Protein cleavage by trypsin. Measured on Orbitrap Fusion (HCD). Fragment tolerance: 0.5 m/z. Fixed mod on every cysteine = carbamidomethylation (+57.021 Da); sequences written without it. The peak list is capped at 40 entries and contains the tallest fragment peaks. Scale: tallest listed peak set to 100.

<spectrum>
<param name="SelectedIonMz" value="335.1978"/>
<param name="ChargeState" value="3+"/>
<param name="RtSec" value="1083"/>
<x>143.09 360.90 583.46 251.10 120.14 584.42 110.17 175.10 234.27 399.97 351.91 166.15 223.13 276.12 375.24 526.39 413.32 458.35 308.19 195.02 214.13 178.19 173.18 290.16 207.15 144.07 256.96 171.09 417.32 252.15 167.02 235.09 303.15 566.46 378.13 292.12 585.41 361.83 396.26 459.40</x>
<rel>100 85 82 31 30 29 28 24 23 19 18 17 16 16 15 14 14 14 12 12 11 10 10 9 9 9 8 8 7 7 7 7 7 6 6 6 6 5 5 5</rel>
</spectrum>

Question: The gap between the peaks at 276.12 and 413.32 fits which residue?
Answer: The residue mass of histidine (H) is 137.06, which matches the gap of 137.20.

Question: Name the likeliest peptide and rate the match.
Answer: GILHGLHTR
Reliability: near certain, 99%
Alternatives: nothing close

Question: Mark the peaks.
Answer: [(143.09, "a2"), (360.90, "y6 2+"), (583.46, "y5"), (584.42, "y5 iso1"), (110.17, "immonium H"), (175.10, "y1"), (276.12, "y2"), (526.39, "y4"), (413.32, "y3"), (207.15, "y3 2+"), (171.09, "b2"), (417.32, "y7 2+"), (566.46, "y5-NH3"), (292.12, "y5 2+"), (396.26, "y3-NH3")]

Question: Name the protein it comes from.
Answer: DNA gyrase subunit B (gyrB, A0A2N9ARK0), residues 608 to 616.

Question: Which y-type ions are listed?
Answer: y1, y2, y3, y4, y5, y6 and y7.

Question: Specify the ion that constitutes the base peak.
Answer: You are looking at a2 at m/z 143.09, which corresponds to the first 2 residues (GI), charge 1+, minus CO.